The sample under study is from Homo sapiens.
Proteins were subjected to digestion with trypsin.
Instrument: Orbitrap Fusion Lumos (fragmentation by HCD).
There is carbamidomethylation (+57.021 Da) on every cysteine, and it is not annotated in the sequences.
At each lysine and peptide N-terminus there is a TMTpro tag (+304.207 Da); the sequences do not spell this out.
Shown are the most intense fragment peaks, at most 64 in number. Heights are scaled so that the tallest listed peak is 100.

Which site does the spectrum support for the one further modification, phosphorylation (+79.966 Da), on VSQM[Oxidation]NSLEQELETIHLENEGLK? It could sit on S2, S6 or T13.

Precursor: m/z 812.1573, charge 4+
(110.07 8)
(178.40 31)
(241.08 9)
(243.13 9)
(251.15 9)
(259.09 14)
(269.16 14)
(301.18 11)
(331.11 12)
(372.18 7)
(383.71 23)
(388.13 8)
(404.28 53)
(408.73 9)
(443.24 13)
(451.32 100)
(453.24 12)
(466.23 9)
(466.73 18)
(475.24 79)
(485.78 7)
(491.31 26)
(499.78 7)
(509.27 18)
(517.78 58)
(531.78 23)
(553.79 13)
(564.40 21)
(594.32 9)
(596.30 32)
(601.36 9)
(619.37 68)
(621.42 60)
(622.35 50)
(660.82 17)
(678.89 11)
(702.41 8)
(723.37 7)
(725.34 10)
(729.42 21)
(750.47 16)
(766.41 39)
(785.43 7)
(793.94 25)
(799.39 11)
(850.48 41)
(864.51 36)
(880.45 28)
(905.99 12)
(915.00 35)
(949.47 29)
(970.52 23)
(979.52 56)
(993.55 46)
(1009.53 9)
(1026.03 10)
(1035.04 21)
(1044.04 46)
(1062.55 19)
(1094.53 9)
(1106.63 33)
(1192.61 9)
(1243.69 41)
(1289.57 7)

Looking at b(3) at 619.37, b(4) at 766.41 and b(5) at 880.45, the match is with S6, not with S2. With the modification on S6 there is a fit to y(11)++ at 793.94, y(12)++ at 850.48 and y(13)++ at 915.00; with it on T13 there is not. S6 is the site: VSQM[Oxidation]NS[Phospho]LEQELETIHLENEGLK.

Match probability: 90%
Marked peaks: y(1) 451.32; b(3) 619.37; y(3) 621.42; b(1) 404.28; y(8)++ 622.35; y(6) 993.55; y(8) 1243.69; y(12)++ 850.48; b(4) 766.41; y(5) 864.51; y(13)++ 915.00; y(7) 1106.63; b(6)-H3PO4 949.47; b(5) 880.45; b(2) 491.31; y(11)++ 793.94; y(14)-NH3++ 970.52; y(10)++ 729.42; y(2) 564.40; y(15)-NH3++ 1035.04; b(7)-H3PO4 1062.55; y(4) 750.47; y(13)-H2O++ 905.99; y(9)++ 678.89; b(3)-H2O 601.36; int. LE 243.13; int. IH 251.15; b(4)-CH4SO 702.41; H immonium 110.07; y(11)-NH3++ 785.43; int. ELE 372.18; b(8) 1289.57